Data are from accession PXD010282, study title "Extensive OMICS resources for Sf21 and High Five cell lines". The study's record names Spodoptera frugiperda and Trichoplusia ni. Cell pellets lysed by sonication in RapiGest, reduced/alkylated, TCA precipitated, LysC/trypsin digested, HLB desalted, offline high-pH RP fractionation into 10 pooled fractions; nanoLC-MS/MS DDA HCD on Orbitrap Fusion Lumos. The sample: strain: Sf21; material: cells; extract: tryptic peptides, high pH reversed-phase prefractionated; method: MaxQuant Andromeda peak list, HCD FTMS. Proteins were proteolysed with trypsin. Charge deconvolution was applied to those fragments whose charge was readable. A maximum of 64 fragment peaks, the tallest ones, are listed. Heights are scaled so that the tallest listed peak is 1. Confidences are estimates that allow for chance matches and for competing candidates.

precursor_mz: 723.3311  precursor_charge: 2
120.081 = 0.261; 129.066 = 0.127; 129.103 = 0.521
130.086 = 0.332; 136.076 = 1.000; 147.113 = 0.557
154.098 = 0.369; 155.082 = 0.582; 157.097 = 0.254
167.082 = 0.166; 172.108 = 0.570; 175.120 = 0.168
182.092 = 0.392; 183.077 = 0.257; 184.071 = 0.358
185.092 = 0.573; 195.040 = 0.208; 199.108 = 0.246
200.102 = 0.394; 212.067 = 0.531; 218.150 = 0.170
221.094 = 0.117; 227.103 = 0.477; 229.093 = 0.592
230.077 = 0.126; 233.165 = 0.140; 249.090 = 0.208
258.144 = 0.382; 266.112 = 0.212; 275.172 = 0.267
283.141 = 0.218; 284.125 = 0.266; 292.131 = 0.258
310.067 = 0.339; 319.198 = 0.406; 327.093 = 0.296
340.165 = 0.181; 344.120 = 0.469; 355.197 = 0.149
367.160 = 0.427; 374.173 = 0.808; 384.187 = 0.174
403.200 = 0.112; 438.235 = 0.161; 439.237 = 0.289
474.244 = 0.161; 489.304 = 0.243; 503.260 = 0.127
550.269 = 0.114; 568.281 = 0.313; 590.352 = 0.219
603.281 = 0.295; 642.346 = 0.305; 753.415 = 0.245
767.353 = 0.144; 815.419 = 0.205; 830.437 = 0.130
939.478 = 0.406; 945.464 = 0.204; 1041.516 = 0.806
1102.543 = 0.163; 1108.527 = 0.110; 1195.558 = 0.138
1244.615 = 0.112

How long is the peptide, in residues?
13 residues long.

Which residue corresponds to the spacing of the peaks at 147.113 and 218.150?
The peaks are 71.037 apart, matching alanine (A) with residue mass 71.037.

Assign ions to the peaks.
imm(Y) 136.076
b2 229.093
y1 147.113
b2-NH3 212.067
y1-H2O 129.103
b3 344.120
y3 319.198
y9 939.478
y1-NH3 130.086
b3-NH3 327.093
y7 753.415
y5 489.304
y6 590.352
y2 218.150
y10 1102.543

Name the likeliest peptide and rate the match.
NNDYGEYTGLTAK
Match probability: 99%

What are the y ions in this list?
y1, y2, y3, y5, y6, y7, y9 and y10.

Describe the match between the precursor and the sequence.
Taking 723.3308 as the calculated m/z, the error equals +0.4 ppm.